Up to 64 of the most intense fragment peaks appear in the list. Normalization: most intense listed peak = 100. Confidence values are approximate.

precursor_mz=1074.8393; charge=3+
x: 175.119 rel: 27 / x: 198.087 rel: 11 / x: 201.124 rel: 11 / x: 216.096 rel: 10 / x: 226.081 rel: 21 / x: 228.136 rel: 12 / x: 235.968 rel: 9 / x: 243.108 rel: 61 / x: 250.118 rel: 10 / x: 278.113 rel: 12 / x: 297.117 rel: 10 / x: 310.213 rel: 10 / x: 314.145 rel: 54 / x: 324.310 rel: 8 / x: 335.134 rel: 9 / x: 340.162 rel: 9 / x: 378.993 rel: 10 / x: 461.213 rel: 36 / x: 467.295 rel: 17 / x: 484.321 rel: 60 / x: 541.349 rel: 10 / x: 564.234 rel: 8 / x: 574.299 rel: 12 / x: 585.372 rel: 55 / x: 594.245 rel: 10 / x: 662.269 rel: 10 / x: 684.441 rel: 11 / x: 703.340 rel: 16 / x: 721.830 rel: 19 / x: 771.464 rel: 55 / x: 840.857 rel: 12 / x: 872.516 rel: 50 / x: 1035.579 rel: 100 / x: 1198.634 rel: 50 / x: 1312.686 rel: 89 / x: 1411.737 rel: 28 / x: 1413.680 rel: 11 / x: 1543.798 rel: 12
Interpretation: NQAFIEM(ox)NTEEAANTMVNYYTSVTPVLR 0.80; else NQAFIEMNTEEAANTM(ox)VNYYTSVTPVLR 0.15
The site of the modification is ambiguous.
Protein: Polypyrimidine tract-binding protein 1 (PTBP1, P26599)
Location: 95-122
Protein's organism: Homo sapiens
Precursor neutral mass: 3221.496 Da
Interpreted peaks under the best match:
m/z 175.119: y1
m/z 198.087: int NT-H2O
m/z 201.124: int VT
m/z 216.096: int NT
m/z 226.081: b2-NH3
m/z 243.108: b2
m/z 250.118: int NY-CO
m/z 278.113: int NY
m/z 297.117: b3-NH3
m/z 310.213: int PVL
m/z 314.145: b3
m/z 461.213: b4
m/z 467.295: y4-NH3
m/z 484.321: y4
m/z 574.299: b5
m/z 585.372: y5
m/z 684.441: y6
m/z 703.340: b6
m/z 771.464: y7
m/z 872.516: y8
m/z 1035.579: y9
m/z 1198.634: y10
m/z 1312.686: y11

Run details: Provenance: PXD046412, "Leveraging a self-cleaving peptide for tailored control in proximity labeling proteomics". The material is from Homo sapiens. Sample conditions: material: cells; extract: streptavidin pull-down of biotinylated proteins. Digestion enzyme: trypsin. Instrument of acquisition: Q Exactive HF. Fragment peaks have been charge-reduced to 1+ wherever their charge could be determined.